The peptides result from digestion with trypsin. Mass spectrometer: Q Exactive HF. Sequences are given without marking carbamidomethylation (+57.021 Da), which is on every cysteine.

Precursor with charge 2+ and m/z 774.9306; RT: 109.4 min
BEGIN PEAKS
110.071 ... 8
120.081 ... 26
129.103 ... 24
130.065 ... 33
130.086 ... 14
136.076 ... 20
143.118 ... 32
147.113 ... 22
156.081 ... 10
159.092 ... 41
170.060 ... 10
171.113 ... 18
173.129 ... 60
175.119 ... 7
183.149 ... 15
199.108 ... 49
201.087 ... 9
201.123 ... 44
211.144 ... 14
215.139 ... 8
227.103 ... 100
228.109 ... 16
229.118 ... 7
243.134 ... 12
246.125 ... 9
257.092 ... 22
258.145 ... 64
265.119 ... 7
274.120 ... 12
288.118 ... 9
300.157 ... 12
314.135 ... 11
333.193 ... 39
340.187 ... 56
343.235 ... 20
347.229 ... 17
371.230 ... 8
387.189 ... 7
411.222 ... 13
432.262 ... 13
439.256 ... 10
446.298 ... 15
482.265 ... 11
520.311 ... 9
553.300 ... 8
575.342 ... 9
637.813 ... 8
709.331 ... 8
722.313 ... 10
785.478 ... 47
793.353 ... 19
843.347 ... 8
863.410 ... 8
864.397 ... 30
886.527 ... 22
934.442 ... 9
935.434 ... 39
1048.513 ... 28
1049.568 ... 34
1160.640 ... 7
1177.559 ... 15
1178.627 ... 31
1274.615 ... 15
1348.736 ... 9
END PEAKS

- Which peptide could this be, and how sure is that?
  SLGIEYTPLEVSLK
Estimated confidence: firm, 99%
Competing matches: none close

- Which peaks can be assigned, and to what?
  129.10 is y1-H2O | 130.09 is y1-NH3 | 136.08 is Y immonium | 147.11 is y1 | 173.13 is a2 | 201.12 is b2 | 258.15 is b3 | 300.16 is GIE internal | 340.19 is PLE internal | 343.24 is a4 | 347.23 is y3 | 371.23 is b4 | 439.26 is PLEV internal | 446.30 is y4 | 482.27 is b5-H2O | 575.34 is y5 | 785.48 is y7 | 886.53 is y8 | 1178.63 is y10 | 1348.74 is y12

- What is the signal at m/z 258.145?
  You are looking at b3 at m/z 258.145, which corresponds to the first 3 residues (SLG), charge 1+.

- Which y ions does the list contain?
  y1, y3, y4, y5, y7, y8, y10 and y12.